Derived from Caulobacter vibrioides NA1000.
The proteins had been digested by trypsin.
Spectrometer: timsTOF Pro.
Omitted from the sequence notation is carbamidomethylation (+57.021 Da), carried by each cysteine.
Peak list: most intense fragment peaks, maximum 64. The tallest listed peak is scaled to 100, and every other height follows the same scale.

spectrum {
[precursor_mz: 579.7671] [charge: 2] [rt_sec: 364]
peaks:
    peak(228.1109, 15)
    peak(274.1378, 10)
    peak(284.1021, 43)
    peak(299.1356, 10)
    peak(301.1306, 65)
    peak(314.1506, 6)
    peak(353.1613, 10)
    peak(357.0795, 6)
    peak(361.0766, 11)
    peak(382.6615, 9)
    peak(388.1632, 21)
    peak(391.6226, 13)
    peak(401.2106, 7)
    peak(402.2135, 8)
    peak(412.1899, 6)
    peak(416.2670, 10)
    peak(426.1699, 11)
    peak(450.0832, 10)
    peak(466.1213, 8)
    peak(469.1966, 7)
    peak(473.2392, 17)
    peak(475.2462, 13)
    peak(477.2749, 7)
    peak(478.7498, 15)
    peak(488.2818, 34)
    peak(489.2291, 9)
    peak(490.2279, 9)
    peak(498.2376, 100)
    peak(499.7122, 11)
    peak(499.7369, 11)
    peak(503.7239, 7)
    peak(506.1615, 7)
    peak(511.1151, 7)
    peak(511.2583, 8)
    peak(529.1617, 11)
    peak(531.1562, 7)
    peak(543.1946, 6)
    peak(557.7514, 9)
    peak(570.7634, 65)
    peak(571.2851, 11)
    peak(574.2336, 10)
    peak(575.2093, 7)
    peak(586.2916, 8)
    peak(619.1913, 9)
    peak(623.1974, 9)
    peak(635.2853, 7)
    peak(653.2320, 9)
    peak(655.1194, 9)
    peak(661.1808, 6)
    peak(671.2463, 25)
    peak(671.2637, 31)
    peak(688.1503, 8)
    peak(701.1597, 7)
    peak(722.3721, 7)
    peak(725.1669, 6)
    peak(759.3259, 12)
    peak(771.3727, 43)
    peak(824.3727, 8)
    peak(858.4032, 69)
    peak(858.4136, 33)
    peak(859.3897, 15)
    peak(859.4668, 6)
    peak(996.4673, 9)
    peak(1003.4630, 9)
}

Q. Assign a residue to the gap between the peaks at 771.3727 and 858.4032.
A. Gap: 87.0305 | Match: serine (S) | Residue mass: 87.0320

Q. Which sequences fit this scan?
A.
* YHSANGQPER, 99%

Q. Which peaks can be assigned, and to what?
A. b2 (301.1306), b3 (388.1632), y3 (401.2106), y9-H2O++ (489.2291), y9++ (498.2376), y4-H2O (511.2583), precursor-H2O++ (570.7634), y5 (586.2916), y7 (771.3727), y8 (858.4032)